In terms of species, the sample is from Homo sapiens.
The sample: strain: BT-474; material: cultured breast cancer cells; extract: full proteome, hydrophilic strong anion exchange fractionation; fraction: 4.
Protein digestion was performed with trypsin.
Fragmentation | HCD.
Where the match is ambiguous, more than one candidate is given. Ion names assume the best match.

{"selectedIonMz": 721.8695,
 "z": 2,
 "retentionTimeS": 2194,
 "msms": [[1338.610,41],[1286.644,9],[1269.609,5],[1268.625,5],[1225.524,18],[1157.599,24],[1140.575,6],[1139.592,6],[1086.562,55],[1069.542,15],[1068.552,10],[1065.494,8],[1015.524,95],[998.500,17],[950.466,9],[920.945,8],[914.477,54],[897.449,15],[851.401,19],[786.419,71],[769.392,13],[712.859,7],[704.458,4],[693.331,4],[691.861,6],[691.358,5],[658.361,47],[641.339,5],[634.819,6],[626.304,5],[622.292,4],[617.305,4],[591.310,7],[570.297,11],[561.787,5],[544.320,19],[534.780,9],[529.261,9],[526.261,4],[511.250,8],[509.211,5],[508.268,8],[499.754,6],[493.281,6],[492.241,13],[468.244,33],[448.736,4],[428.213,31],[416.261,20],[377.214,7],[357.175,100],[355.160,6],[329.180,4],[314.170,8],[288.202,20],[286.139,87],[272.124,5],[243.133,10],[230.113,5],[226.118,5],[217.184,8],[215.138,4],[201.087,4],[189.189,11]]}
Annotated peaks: y2 +LR = 288.202, y3 +Q = 416.261, y4 +Q = 544.320, y5 +N = 658.361, y6 +Q = 786.419, y7 +Q = 914.477, y8 +T = 1015.524, y8 2+ = 508.268, y9 +A = 1086.562, y10 +A = 1157.599, y11 +E = 1286.644, b2 +[+43.0058]-LE = 286.139, b3 +A = 357.175, b4 +A = 428.213, b5 +T = 529.261, b11 = 1268.625, y5-NH3 = 641.339, y6-NH3 = 769.392, y7-NH3 = 897.449, y8-NH3 = 998.500, y8-NH3 2+ = 499.754, y9-H2O = 1068.552, y9-NH3 = 1069.542, y9-H2O 2+ = 534.780, y10-H2O = 1139.592, y10-NH3 = 1140.575, y10-H2O 2+ = 570.297, y11-NH3 = 1269.609, y11-H2O 2+ = 634.819, b5-H2O = 511.250, a3 = 329.180, prec-H2O 2+ = 712.859, int(EA) = 201.087, int(TQ) = 230.113, int(EAA) = 272.124
Peptide call: [+43.0058]-LEAATQQNQQLR
Reliability: 0.99
Mods: carbamylation on the N-terminus; Calculated mass: 1441.7274 Da; Explained intensity: 75%; Measured neutral mass: 1441.724 Da